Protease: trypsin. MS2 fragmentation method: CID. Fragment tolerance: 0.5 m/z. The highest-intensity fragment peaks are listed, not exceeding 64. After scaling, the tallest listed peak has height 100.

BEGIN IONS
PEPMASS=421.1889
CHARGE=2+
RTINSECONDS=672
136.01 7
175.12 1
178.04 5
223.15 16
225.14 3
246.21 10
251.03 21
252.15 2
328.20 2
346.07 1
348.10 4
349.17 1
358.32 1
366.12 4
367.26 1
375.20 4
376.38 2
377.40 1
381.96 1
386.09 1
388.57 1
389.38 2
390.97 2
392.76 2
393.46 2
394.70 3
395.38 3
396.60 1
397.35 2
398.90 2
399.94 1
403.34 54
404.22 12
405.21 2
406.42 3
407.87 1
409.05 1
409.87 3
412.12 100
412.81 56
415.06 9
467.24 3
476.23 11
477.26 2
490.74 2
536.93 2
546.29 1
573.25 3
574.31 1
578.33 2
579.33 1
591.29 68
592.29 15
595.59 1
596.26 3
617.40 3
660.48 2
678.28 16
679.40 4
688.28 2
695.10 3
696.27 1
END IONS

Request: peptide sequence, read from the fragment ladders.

Precursor: m/z 421.1889; charge: 2+; neutral mass: 840.363 Da.

We read the y series from the C-terminus, starting from water plus a proton (19.018):
y2 246.21: +227.19 = possibly A + R, or K/Q + V, or L/I + N (order not shown)
y3 375.20: +128.99 = E
y4 476.23: +101.03 = T
y5 591.29: +115.06 = D
y6 678.28: +86.99 = S
The gap from the last y ion to the whole peptide (MH+) is 163.09, which corresponds to Y

The b ions, taken from the N-terminus, build up from a proton (1.007):
b2 251.03: +250.02 = possibly C + F, or C + M(+15.99), or H + L/I, or S + Y (order not shown)
b3 366.12: +115.09 = D
b4 467.24: +101.12 = T
b5 596.26: +129.02 = E
From the last b ion to the whole peptide (MH+ - H2O): 227.10 = possibly A + R, or K/Q + V, or L/I + N (order not shown)

From these steps alone: YSDTE[gap 227.19].

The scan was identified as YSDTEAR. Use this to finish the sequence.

The gap of 227.19 is AR, calculated 227.138.
Total: 840.361 Da calculated, 840.363 Da from the precursor.

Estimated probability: 0.99
Peaks accounted for: 412.12 -> parent-H2O²⁺ | 591.29 -> y5 | 251.03 -> b2 | 678.28 -> y6 | 223.15 -> a2 | 592.29 -> y5 isotope | 476.23 -> y4 | 246.21 -> y2 | 679.40 -> y6 isotope | 375.20 -> y3 | 366.12 -> b3 | 348.10 -> b3-H2O | 596.26 -> b5 | 467.24 -> b4 | 573.25 -> y5-H2O | 477.26 -> y4 isotope | 578.33 -> b5-H2O | 574.31 -> y5-H2O isotope | 367.26 -> b3 isotope